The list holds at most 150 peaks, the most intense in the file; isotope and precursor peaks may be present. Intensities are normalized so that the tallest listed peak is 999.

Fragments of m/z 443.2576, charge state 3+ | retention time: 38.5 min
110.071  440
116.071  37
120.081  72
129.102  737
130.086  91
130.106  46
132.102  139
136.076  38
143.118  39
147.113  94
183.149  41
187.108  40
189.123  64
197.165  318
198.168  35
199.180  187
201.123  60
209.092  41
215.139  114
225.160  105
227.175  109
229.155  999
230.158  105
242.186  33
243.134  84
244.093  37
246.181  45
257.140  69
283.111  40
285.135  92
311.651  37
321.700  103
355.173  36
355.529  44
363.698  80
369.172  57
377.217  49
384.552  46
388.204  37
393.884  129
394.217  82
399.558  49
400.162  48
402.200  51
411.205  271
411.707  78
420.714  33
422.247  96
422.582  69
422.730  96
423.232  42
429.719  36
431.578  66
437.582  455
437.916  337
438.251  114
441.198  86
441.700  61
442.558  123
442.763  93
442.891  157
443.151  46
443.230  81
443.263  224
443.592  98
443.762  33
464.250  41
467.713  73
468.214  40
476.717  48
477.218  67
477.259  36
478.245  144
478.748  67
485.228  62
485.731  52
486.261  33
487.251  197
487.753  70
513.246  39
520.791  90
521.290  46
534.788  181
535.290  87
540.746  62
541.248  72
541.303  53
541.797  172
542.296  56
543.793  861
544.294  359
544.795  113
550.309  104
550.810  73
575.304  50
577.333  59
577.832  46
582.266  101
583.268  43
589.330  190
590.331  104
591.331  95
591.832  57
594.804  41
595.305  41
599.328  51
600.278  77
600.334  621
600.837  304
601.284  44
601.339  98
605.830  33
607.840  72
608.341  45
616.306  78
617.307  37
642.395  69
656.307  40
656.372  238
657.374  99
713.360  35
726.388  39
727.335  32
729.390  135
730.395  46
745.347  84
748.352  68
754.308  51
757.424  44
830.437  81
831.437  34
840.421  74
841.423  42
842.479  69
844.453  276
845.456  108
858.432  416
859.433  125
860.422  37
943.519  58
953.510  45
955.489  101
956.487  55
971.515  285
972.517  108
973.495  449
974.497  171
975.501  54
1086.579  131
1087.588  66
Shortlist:
  KILESDRKEPL: very strong
Monoisotopic mass: 1326.7507 Da | Precursor mass error: +0.2 ppm | Share of listed intensity explained: 47% | Bond coverage: 9 of 10 | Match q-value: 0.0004 | Organism: Homo sapiens | Neutral mass: 1326.751 Da | Order not shown by the fragments: K8-E9
Peak labels:
- y1, 132.102
- IL-28 internal, 199.180
- LE-28 internal, 215.139
- b2-17, 225.160
- IL internal, 227.175
- y2, 229.155
- y2 M+1, 230.158
- b2, 242.186
- LE internal, 243.134
- y5^2, 321.700
- y7^2, 422.730
- y7^2 M+1, 423.232
- precursor-17^3, 437.582
- precursor-17^3 M+1, 437.916
- precursor-17^3 M+2, 438.251
- y8-18^2, 478.245
- y8-18^2 M+1, 478.748
- y8^2, 487.251
- y8^2 M+1, 487.753
- y9-18^2, 534.788
- y9-18^2 M+1, 535.290
- b9-18^2, 541.303
- b9-17^2, 541.797
- b9-17^2 M+1, 542.296
- y9^2, 543.793
- y9^2 M+1, 544.294
- y9^2 M+2, 544.795
- b9^2, 550.309
- b9^2 M+1, 550.810
- y10^2, 600.334
- y10^2 M+1, 600.837
- y10^2 M+2, 601.339
- y5, 642.395
- y6, 757.424
- b7, 842.479
- y7, 844.453
- y7 M+1, 845.456
- y8-18, 955.489
- y8-18 M+1, 956.487
- y8, 973.495
- y8 M+1, 974.497
- y8 M+2, 975.501
- y9, 1086.579
- y9 M+1, 1087.588

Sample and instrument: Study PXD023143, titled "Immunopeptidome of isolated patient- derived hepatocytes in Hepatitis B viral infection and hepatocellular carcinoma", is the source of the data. Source organism: Homo sapiens. Sample details: extract: HLA-I bound peptides (immunoprecipitation). The peptides were measured without protease digestion. Peptides were fragmented with HCD and the spectra were recorded on Orbitrap Fusion Lumos.